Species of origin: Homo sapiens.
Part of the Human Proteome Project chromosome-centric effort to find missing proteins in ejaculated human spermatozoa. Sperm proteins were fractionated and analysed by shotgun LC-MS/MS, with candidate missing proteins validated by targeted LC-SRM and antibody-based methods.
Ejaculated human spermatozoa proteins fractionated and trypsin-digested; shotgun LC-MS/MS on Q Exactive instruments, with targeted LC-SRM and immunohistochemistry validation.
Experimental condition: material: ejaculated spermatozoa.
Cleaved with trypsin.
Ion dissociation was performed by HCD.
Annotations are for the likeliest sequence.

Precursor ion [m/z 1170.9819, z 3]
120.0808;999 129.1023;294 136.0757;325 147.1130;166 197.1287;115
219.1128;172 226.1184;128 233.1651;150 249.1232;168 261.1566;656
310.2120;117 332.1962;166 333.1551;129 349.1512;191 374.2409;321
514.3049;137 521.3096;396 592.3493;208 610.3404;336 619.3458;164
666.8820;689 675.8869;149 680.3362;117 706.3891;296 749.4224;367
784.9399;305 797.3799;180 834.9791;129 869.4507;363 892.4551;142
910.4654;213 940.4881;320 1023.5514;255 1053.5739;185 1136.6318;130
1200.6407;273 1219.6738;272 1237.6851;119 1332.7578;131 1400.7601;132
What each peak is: 120.0808 -> imm. F, 261.1566 -> y2, 521.3096 -> y4, 869.4507 -> y7, 136.0757 -> imm. Y, 374.2409 -> y3, 940.4881 -> y8, 706.3891 -> y6, 129.1023 -> y1-H2O, 1200.6407 -> y10, 1219.6738 -> b11-H2O, 1023.5514 -> b9, 910.4654 -> b8, 592.3493 -> y5, 349.1512 -> int(AYN), 1053.5739 -> y9, 797.3799 -> b7, 219.1128 -> int(FA), 249.1232 -> b2, 332.1962 -> int(LFA), 147.1130 -> y1, 892.4551 -> b8-H2O, 1400.7601 -> y12, 1332.7578 -> b12-H2O, 1136.6318 -> b10, 333.1551 -> int(NAF), 1237.6851 -> b11
Assignment: FTGSYQILLLTLFAVLASTASIFLAYNAFLNK (confidence 99%)
Mods: none; Chemical formula: C170H260N36O44; Error: +0.7 ppm; Intensity explained: 71%; Organism: Homo sapiens; Residues whose order the peaks leave open: F1-T2, G3-I7, L12-A20, S21-I22